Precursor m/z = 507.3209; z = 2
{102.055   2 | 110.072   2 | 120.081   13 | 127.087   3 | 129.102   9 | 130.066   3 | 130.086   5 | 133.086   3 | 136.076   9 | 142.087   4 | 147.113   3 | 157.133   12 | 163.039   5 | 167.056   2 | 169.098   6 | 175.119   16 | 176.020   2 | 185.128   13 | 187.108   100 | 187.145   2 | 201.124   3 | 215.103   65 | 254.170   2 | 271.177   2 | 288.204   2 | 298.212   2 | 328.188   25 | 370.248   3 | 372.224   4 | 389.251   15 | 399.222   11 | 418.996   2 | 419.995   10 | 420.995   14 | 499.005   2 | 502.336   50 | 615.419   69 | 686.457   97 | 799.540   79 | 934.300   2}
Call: DVLAIITLR
Conf.: very strong
Calculated mass: 1012.6281 Da
Precursor mass error: -0.8 ppm
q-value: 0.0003
Species: Trypanosoma brucei
Precursor neutral mass: 1012.627 Da
Order not fixed by the main ion series: D1-V2
Fragment assignments:
{102.055   2 <n/a> | 110.072   2 <n/a> | 120.081   13 <n/a> | 127.087   3 <n/a> | 129.102   9 <n/a> | 130.066   3 <n/a> | 130.086   5 <n/a> | 133.086   3 <n/a> | 136.076   9 <n/a> | 142.087   4 <n/a> | 147.113   3 <n/a> | 157.133   12 <int LA-CO> | 163.039   5 <n/a> | 167.056   2 <n/a> | 169.098   6 <n/a> | 175.119   16 <y1> | 176.020   2 <n/a> | 185.128   13 <int LA> | 187.108   100 <a2> | 187.145   2 <n/a> | 201.124   3 <n/a> | 215.103   65 <b2> | 254.170   2 <n/a> | 271.177   2 <y2-NH3> | 288.204   2 <y2> | 298.212   2 <int LAI> | 328.188   25 <b3> | 370.248   3 <n/a> | 372.224   4 <y3-NH3> | 389.251   15 <y3> | 399.222   11 <b4> | 418.996   2 <n/a> | 419.995   10 <n/a> | 420.995   14 <n/a> | 499.005   2 <n/a> | 502.336   50 <y4> | 615.419   69 <y5> | 686.457   97 <y6> | 799.540   79 <y7> | 934.300   2 <n/a>}

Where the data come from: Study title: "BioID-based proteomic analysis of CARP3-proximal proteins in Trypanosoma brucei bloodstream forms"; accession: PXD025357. The biological source of the sample is Trypanosoma brucei. Sample conditions: material: cells; time: bloodstream form. Digestion enzyme: trypsin. The mass spectrometer was Q Exactive. Fragments with a clear isotope pattern were recalculated as singly charged ions.